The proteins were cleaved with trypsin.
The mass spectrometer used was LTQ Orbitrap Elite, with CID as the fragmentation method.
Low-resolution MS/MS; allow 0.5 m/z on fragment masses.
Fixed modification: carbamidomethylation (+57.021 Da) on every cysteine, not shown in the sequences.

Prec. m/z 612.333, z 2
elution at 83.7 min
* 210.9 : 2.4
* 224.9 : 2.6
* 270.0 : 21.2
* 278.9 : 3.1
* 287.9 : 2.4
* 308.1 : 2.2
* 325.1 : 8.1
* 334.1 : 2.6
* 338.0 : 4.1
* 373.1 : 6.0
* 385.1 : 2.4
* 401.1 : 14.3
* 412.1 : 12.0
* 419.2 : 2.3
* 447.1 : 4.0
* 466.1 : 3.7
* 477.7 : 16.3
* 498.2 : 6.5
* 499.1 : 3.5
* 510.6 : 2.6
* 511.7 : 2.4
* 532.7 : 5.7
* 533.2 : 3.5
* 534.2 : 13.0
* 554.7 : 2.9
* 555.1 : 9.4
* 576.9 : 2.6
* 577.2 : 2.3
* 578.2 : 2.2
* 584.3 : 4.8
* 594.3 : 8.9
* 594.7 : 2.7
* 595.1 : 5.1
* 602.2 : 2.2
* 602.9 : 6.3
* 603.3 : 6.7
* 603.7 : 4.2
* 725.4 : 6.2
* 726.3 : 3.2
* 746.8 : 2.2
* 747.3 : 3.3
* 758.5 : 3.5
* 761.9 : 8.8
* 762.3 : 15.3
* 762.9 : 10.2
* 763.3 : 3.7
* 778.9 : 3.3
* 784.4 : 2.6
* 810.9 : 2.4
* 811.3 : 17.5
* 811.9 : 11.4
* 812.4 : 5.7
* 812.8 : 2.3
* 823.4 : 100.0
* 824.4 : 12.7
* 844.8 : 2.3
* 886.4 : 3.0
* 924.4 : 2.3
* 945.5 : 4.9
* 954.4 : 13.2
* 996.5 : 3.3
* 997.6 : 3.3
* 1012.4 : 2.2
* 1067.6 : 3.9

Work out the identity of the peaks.
y2 at 338.0, y3 at 466.1, y6 at 823.4, y6^2 at 412.1, y7 at 954.4, y7^2 at 477.7, y8 at 1067.6, y8^2 at 534.2, b3 at 270.0, b4 at 401.1, b5 at 498.2, b7 at 758.5, b8 at 886.4, b6-NH3 at 594.3, a4 at 373.1, p-H2O^2 at 603.3, y6 isotope at 824.4

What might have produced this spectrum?
GVLMPIFQYR
Match probability: 99%

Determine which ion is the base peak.
The m/z 823.4 peak is y6, meaning the last 6 residues (PIFQYR), charge 1+.